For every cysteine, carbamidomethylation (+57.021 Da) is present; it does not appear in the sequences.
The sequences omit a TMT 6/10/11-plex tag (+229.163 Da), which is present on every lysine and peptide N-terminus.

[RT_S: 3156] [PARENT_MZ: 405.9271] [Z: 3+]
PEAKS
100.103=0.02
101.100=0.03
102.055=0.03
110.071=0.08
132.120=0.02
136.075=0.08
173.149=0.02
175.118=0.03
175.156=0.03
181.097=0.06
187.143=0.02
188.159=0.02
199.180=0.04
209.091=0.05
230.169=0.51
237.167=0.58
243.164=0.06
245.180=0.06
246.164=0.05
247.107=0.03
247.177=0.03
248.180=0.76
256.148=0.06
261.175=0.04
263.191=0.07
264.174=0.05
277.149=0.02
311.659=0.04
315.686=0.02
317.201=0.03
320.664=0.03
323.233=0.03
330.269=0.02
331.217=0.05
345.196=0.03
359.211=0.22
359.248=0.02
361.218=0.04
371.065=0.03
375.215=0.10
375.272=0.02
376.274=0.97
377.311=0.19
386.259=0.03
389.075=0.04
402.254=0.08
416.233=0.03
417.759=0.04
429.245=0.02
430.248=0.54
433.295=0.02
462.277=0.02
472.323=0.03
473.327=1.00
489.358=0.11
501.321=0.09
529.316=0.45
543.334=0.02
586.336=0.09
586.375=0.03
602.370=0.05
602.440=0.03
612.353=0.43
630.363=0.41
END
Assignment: EAVTIPK (0.95)
PTMs: only the fixed ones | Molecular formula: C50[13C]8H100N10[15N]2O15 | Precursor mass error: -3.7 ppm | Explained intensity: 66%
Annotation: 376.274: y_1+; 473.327: y_2+; 237.167: y_2++; 359.211: b_1+; 430.248: b_2+; 529.316: b_3+; 630.363: b_4+; 359.248: y_1-NH3+; 612.353: b_4-H2O+; 331.217: a_1+; 402.254: a_2+; 501.321: a_3+; 602.370: a_4+; 102.055: imm E; 230.169: tag ion

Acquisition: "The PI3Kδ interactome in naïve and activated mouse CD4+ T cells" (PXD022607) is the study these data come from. The material is from Mus musculus. Conditions of this sample: material: CD4+ T cell blasts; extract: streptavidin affinity purification; mixed: p110δ-AviTag vs control pull-down, unstimulated vs TCR-stimulated. Proteins were subjected to digestion with trypsin. Mass spectrometer Q Exactive Plus, fragmentation HCD.